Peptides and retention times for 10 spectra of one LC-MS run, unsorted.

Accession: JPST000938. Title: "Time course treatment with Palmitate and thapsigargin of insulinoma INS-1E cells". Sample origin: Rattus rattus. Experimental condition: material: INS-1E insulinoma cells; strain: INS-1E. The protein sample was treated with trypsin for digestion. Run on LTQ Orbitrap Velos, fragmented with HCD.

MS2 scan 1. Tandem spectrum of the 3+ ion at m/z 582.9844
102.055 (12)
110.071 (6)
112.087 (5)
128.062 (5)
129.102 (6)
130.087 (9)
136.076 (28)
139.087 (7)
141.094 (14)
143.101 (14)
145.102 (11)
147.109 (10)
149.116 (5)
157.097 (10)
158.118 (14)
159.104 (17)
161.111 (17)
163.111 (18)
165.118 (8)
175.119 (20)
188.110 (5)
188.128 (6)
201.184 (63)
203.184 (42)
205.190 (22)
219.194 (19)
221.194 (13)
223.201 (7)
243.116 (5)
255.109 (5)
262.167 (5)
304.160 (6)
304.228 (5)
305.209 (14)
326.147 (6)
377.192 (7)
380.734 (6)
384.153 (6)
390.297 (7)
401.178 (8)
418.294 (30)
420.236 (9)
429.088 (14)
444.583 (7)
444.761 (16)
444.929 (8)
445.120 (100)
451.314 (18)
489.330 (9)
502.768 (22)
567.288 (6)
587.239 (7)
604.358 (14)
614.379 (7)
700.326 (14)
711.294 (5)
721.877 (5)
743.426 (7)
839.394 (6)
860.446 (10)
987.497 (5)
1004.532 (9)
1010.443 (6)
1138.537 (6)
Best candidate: [iTRAQ8plex]-IADREDEYK[iTRAQ8plex]
Assignment confidence: very strong
Ions assigned: y1 at 451.31 | y2 at 614.38 | y3 at 743.43 | y5 at 987.50 | b1 at 418.29 | b2 at 489.33 | b3 at 604.36 | b4++ at 380.73 | b6 at 1004.53 | b6++ at 502.77 | b7++ at 567.29 | a1 at 390.30 | internal DRE at 401.18 | imm E at 102.06 | imm R-NH3 at 112.09 | imm Y at 136.08 | intact tag at 305.21
RT: 27.1 min

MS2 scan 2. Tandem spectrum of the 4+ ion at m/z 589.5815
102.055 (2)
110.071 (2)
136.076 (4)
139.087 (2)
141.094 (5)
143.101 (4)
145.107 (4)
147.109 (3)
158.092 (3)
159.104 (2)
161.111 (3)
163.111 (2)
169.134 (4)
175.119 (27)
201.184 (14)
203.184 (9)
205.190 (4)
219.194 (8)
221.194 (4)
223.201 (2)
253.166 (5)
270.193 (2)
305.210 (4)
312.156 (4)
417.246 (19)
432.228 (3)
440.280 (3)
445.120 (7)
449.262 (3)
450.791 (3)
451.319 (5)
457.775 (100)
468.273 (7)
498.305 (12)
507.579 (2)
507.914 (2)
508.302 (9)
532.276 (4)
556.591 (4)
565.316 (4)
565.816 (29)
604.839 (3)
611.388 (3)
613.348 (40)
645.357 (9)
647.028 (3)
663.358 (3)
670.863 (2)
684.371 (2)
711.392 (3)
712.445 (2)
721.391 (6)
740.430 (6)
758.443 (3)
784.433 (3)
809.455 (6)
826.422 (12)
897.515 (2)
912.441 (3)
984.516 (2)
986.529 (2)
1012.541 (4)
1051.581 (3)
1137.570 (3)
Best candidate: [iTRAQ8plex]-YK[iTRAQ8plex]DDPVDLRLDIER
Assignment confidence: very strong
Ions assigned: y1 at 175.12 | y3 at 417.25 | y4 at 532.28 | y5 at 645.36 | y7++ at 457.78 | y10++ at 613.35 | y11++ at 670.86 | b1 at 468.27 | b2++ at 450.79 | b3++ at 508.30 | b4++ at 565.82 | b7++ at 721.39 | b11+++ at 647.03 | y1-NH3 at 158.09 | y6-NH3 at 784.43 | y7-NH3 at 897.52 | y7-NH3++ at 449.26 | y8-NH3 at 1012.54 | y10-NH3++ at 604.84 | a1 at 440.28 | internal LR at 270.19 | internal DPV at 312.16 | internal DLRL at 498.31 | internal K[iTRAQ8plex]DD at 663.36 | imm E at 102.06 | imm Y at 136.08 | intact tag at 305.21
RT: 59.5 min

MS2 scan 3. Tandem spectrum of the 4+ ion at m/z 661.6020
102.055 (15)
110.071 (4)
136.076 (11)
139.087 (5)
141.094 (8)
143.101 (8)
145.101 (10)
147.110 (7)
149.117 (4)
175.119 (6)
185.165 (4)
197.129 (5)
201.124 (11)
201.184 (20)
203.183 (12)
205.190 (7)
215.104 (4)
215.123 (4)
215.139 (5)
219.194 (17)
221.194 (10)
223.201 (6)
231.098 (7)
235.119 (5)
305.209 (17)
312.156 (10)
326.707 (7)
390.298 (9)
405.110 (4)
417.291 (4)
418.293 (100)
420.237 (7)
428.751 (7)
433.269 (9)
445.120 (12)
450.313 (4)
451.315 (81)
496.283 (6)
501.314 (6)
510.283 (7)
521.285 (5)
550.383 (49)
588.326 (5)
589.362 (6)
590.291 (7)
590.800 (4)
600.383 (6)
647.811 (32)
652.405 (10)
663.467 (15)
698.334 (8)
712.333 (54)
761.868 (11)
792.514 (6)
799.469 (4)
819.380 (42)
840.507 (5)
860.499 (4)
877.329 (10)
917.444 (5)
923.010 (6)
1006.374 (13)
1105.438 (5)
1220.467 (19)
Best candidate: [iTRAQ8plex]-IPHFGYC[Carbamidomethyl]DEVDLTELVK[iTRAQ8plex]
Assignment confidence: very strong
Ions assigned: y1 at 451.32 | y2 at 550.38 | y3 at 663.47 | y4 at 792.51 | b1 at 418.29 | b3 at 652.41 | b3++ at 326.71 | b4 at 799.47 | b5++ at 428.75 | b6++ at 510.28 | b7++ at 590.29 | b8++ at 647.81 | b9++ at 712.33 | b10++ at 761.87 | b11++ at 819.38 | b13-H2O++ at 917.44 | a1 at 390.30 | internal LT-H2O at 197.13 | internal VD at 215.10 | internal LT at 215.14 | internal TE at 231.10 | internal PH at 235.12 | internal C[Carbamidomethyl]DE at 405.11 | imm E at 102.06 | imm H at 110.07 | imm Y at 136.08 | intact tag at 305.21 | b7++ iso1 at 590.80
RT: 75.4 min

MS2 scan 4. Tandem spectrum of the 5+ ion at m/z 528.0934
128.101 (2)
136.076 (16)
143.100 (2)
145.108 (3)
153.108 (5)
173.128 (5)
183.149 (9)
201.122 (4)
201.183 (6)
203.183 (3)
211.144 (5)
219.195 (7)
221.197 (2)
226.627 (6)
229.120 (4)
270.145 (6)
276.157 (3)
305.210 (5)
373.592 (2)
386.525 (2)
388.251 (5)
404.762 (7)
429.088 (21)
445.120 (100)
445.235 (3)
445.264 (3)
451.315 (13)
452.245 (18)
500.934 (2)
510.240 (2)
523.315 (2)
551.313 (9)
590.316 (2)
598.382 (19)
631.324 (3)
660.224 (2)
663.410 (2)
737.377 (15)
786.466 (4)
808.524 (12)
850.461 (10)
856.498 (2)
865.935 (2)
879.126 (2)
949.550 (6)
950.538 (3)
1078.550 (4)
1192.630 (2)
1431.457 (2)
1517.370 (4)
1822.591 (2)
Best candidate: [iTRAQ8plex]-M[Oxidation]VADLVENSYSISVPIFK[iTRAQ8plex]
Assignment confidence: very strong
Ions assigned: y1 at 451.32 | y2 at 598.38 | y4 at 808.52 | y4++ at 404.76 | y14++ at 950.54 | b1 at 452.25 | b2 at 551.31 | b4 at 737.38 | b5 at 850.46 | b8 at 1192.63 | b5-CH4SO at 786.47 | a2 at 523.32 | imm Y at 136.08 | intact tag at 305.21
RT: 82.2 min

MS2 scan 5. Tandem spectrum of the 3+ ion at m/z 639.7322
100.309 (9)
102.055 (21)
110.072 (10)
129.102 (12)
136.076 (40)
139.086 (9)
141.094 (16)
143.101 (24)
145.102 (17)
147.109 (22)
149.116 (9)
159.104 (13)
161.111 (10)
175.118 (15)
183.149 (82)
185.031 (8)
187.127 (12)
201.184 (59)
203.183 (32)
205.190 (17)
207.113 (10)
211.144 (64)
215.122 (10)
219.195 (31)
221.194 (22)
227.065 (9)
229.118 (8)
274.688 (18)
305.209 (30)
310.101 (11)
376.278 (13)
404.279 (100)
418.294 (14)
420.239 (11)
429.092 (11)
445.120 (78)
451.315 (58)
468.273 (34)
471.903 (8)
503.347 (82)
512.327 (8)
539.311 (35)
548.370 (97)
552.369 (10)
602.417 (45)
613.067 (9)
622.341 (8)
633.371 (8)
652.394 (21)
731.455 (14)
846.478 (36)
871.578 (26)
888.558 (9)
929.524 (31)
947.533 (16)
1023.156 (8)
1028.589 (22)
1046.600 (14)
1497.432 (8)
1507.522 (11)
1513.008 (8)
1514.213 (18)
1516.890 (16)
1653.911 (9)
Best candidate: [iTRAQ8plex]-VVVEDTVPIIPK[iTRAQ8plex]
Assignment confidence: very strong
Ions assigned: y1 at 451.32 | y2 at 548.37 | y2++ at 274.69 | y5 at 871.58 | b1 at 404.28 | b2 at 503.35 | b3 at 602.42 | b4 at 731.46 | b5 at 846.48 | b6 at 947.53 | b7 at 1046.60 | b6-H2O at 929.52 | b7-H2O at 1028.59 | a1 at 376.28 | imm E at 102.06 | intact tag at 305.21
RT: 67.9 min

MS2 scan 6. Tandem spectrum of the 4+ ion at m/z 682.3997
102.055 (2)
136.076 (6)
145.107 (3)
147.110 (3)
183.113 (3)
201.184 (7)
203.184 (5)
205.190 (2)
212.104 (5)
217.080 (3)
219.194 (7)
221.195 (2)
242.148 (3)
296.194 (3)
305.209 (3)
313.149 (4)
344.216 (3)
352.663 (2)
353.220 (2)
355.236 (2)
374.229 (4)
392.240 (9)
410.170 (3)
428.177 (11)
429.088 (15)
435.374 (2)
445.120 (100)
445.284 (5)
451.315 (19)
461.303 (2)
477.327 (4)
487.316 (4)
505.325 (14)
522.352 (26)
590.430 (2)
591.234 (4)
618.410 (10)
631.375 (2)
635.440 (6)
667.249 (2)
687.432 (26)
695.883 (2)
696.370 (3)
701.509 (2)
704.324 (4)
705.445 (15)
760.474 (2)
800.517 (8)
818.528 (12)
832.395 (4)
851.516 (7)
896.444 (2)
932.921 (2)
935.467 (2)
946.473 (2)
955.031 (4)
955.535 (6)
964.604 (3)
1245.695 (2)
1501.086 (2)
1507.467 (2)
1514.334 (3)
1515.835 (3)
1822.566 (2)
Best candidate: [iTRAQ8plex]-SLLSLPNTDYIQLLSEIAK[iTRAQ8plex]
Assignment confidence: very strong
Ions assigned: y1 at 451.32 | y2 at 522.35 | y3 at 635.44 | y5 at 851.52 | y6 at 964.60 | y14++ at 955.03 | b1 at 392.24 | b2 at 505.33 | b3 at 618.41 | b4 at 705.45 | b5 at 818.53 | b9 at 1245.70 | y4-NH3++ at 374.23 | b2-H2O at 487.32 | b4-H2O at 687.43 | b5-H2O at 800.52 | a2 at 477.33 | a3 at 590.43 | internal PN at 212.10 | internal TD at 217.08 | internal IQ at 242.15 | internal PNT at 313.15 | internal IQL at 355.24 | internal PNTD at 428.18 | internal PNTDY at 591.23 | internal PNTDYI at 704.32 | imm E at 102.06 | imm Y at 136.08 | intact tag at 305.21 | y14++ iso1 at 955.54
RT: 91.6 min

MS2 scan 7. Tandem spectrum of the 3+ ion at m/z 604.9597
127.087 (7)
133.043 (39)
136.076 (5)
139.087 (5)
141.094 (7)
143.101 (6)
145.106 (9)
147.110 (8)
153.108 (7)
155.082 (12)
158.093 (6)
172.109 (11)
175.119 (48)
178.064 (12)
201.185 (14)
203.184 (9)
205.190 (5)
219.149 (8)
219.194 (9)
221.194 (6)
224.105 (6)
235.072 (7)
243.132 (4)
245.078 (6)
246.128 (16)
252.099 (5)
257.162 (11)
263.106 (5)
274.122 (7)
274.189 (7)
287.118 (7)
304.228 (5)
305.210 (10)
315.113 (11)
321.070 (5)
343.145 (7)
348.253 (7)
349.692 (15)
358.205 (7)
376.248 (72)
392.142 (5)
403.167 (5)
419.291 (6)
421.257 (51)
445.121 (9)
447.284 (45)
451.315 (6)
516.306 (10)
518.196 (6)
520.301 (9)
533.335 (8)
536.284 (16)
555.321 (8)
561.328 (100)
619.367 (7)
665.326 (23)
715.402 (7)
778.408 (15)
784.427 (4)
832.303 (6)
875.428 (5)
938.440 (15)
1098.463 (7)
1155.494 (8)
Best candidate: [iTRAQ8plex]-AANPGC[Carbamidomethyl]C[Carbamidomethyl]LEDFVR
Assignment confidence: very strong
Ions assigned: y1 at 175.12 | y2 at 274.19 | y3 at 421.26 | y4 at 536.28 | y5 at 665.33 | y6 at 778.41 | y7 at 938.44 | y8 at 1098.46 | y9 at 1155.49 | b1 at 376.25 | b2 at 447.28 | b3 at 561.33 | b5 at 715.40 | b6 at 875.43 | y1-NH3 at 158.09 | y2-NH3 at 257.16 | a1 at 348.25 | a2 at 419.29 | a3 at 533.34 | internal PG-CO at 127.09 | internal PG at 155.08 | internal LE at 243.13 | internal ED at 245.08 | internal C[Carbamidomethyl]L-CO at 246.13 | internal DF at 263.11 | internal C[Carbamidomethyl]L at 274.12 | internal PGC[Carbamidomethyl] at 315.11 | internal C[Carbamidomethyl]C[Carbamidomethyl] at 321.07 | internal EDF at 392.14 | internal C[Carbamidomethyl]LE at 403.17 | internal C[Carbamidomethyl]LED at 518.20 | imm C(cam) at 133.04 | intact tag at 305.21
RT: 64.3 min

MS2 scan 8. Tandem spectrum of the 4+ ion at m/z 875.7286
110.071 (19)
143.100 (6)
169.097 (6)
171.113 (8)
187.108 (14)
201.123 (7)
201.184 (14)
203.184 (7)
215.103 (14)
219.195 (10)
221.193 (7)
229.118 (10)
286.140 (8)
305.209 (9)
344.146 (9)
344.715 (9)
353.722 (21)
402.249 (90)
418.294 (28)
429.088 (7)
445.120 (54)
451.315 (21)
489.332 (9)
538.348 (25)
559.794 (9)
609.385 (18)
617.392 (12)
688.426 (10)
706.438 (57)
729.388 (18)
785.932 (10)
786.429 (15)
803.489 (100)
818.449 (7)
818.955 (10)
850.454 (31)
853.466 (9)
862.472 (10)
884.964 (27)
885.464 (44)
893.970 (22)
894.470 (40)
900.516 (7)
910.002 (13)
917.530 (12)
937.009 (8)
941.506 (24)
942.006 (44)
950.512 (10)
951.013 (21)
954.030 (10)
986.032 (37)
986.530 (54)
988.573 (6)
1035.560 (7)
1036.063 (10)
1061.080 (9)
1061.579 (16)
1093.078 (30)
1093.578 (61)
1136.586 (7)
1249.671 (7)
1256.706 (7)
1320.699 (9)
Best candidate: [iTRAQ8plex]-LAQAM[Oxidation]ETALAHLESLAVDVEVANPPASK[iTRAQ8plex]
Assignment confidence: very strong
Ions assigned: y1 at 451.32 | y2 at 538.35 | y3 at 609.39 | y4 at 706.44 | y4++ at 353.72 | y5 at 803.49 | y5++ at 402.25 | y6 at 917.53 | y7 at 988.57 | b1 at 418.29 | b2 at 489.33 | b3 at 617.39 | b4 at 688.43 | b8 at 1136.59 | b9 at 1249.67 | b10 at 1320.70 | b11++ at 729.39 | b12++ at 785.93 | b13++ at 850.45 | b14++ at 893.97 | b15++ at 950.51 | b16++ at 986.03 | b17++ at 1035.56 | b18++ at 1093.08 | y4-H2O++ at 344.72 | y6-NH3 at 900.52 | b5-NH3 at 818.45 | b10-CH4SO at 1256.71 | b14-H2O++ at 884.96 | b14-NH3++ at 885.46 | b15-H2O++ at 941.51 | b15-NH3++ at 942.01 | internal PA at 169.10 | internal AV at 171.11 | internal VD-CO at 187.11 | internal SL at 201.12 | internal VD at 215.10 | internal VE at 229.12 | internal AVD at 286.14 | internal DVE at 344.15 | imm H at 110.07 | intact tag at 305.21 | b12++ iso1 at 786.43 | b14++ iso1 at 894.47 | b15++ iso1 at 951.01 | b16++ iso1 at 986.53 | b17++ iso1 at 1036.06 | b18++ iso1 at 1093.58
RT: 88.6 min

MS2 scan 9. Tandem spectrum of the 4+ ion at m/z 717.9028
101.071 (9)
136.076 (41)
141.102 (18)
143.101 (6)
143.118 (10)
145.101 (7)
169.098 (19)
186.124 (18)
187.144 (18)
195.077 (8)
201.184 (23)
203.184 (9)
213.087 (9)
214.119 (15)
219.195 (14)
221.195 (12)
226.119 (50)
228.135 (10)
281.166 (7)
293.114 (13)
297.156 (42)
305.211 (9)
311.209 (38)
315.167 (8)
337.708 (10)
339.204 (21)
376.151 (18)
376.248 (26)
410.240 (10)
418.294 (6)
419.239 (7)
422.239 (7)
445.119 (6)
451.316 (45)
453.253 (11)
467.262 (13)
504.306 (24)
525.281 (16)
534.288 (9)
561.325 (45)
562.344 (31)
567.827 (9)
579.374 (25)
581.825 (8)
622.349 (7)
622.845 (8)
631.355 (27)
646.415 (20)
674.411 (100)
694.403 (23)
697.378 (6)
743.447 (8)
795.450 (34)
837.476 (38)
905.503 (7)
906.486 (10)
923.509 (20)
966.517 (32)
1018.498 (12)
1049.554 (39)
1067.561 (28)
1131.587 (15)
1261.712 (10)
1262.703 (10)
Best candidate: [iTRAQ8plex]-AQGLYETINVTIPAGIQTDQK[iTRAQ8plex]
Assignment confidence: very strong
Ions assigned: y1 at 451.32 | y2 at 579.37 | y3 at 694.40 | y4 at 795.45 | y5 at 923.51 | y9 at 1261.71 | y9++ at 631.36 | b1 at 376.25 | b2 at 504.31 | b3 at 561.33 | b4 at 674.41 | b5 at 837.48 | b6 at 966.52 | b7 at 1067.56 | y2-NH3 at 562.34 | y5-H2O at 905.50 | y5-NH3 at 906.49 | y5-H2O++ at 453.25 | y9-H2O++ at 622.35 | y9-NH3++ at 622.85 | b7-H2O at 1049.55 | a4 at 646.42 | internal PA-CO at 141.10 | internal PA at 169.10 | internal NV-CO at 186.12 | internal NV at 214.12 | internal PAG at 226.12 | internal IN at 228.14 | internal YE at 293.11 | internal NVT-H2O at 297.16 | internal NVT at 315.17 | internal IPAG at 339.20 | internal PAGIQ at 467.26 | imm Q at 101.07 | imm Y at 136.08 | intact tag at 305.21 | y9 iso1 at 1262.70
RT: 74.5 min

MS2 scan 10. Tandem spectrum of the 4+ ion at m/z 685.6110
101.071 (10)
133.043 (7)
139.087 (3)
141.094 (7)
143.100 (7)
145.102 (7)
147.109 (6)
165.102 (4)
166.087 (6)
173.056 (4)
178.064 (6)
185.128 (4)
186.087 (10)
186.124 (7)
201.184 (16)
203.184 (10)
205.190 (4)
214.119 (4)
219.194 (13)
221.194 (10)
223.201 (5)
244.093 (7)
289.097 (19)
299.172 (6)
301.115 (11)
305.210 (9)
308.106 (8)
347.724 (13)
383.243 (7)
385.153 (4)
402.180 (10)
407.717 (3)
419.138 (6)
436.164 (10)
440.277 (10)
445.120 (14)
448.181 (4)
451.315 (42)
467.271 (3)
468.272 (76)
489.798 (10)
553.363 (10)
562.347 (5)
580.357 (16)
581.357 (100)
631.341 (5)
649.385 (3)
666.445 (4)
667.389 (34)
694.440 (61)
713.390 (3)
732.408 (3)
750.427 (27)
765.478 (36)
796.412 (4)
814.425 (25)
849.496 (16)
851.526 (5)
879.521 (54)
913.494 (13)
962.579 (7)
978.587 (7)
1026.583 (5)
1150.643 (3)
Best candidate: [iTRAQ8plex]-YILANVGDQFC[Carbamidomethyl]QLVM[Oxidation]SEK[iTRAQ8plex]
Assignment confidence: very strong
Ions assigned: y1 at 451.32 | y2 at 580.36 | y3 at 667.39 | y4 at 814.43 | y4++ at 407.72 | y5 at 913.49 | y6 at 1026.58 | b1 at 468.27 | b2 at 581.36 | b3 at 694.44 | b4 at 765.48 | b5 at 879.52 | b6 at 978.59 | b8 at 1150.64 | y2-H2O at 562.35 | y3-H2O at 649.39 | y4-CH4SO at 750.43 | y4-H2O at 796.41 | y5-CH4SO at 849.50 | y6-CH4SO at 962.58 | a1 at 440.28 | a2 at 553.36 | a3 at 666.45 | a5 at 851.53 | internal GD at 173.06 | internal LA at 185.13 | internal AN at 186.09 | internal NV-CO at 186.12 | internal NV at 214.12 | internal DQ at 244.09 | internal C[Carbamidomethyl]Q at 289.10 | internal LAN at 299.17 | internal GDQ at 301.12 | internal FC[Carbamidomethyl] at 308.11 | internal C[Carbamidomethyl]QL at 402.18 | internal QFC[Carbamidomethyl] at 436.16 | internal GDQF at 448.18 | imm Q at 101.07 | imm C(cam) at 133.04 | intact tag at 305.21
RT: 83.9 min